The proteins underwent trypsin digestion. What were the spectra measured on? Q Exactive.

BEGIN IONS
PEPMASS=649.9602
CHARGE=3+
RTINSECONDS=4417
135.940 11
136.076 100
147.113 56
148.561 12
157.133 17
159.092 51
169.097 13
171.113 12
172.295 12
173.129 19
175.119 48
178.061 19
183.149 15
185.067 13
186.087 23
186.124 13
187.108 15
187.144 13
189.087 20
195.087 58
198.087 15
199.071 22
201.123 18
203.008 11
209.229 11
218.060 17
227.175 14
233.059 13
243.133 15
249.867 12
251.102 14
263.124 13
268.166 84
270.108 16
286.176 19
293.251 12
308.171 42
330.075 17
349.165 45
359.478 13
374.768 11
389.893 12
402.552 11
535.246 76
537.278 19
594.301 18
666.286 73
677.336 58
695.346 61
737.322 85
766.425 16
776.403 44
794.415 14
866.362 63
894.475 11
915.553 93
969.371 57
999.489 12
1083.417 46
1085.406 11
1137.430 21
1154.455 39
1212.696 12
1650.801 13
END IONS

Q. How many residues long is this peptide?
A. The peptide is 19 residues long.

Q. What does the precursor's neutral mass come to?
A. The expression (m/z − 1.00728) × 3 evaluates to 1946.859 Da.

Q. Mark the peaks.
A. 175.119: y1 +R | 349.165: y3 +CA | 535.246: y4 +W | 666.286: y5 +M | 737.322: y6 +A | 866.362: y7 +E | 969.371: y8 +C | 1083.417: y9 +N | 1154.455: y10 +A | 195.087: b2 +GH | 308.171: b3 +L | 537.278: b6 +TAG | 594.301: b7 +G | 695.346: b8 +T | 794.415: b9 +V | 1137.430: y10-17 | 677.336: b8-18 | 776.403: b9-18 | 766.425: a9 | 171.113: VA internal | 173.129: TV-28 internal | 186.087: AN internal | 201.123: TV internal | 218.060: NC internal | 233.059: CE internal | 268.166: LTA-18 internal | 286.176: LTA internal | 159.092: immonium W

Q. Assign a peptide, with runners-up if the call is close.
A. GHLTAGGTVANCEAMWCAR
Match probability: 99%

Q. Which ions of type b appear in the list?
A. b2, b3, b6, b7, b8 and b9.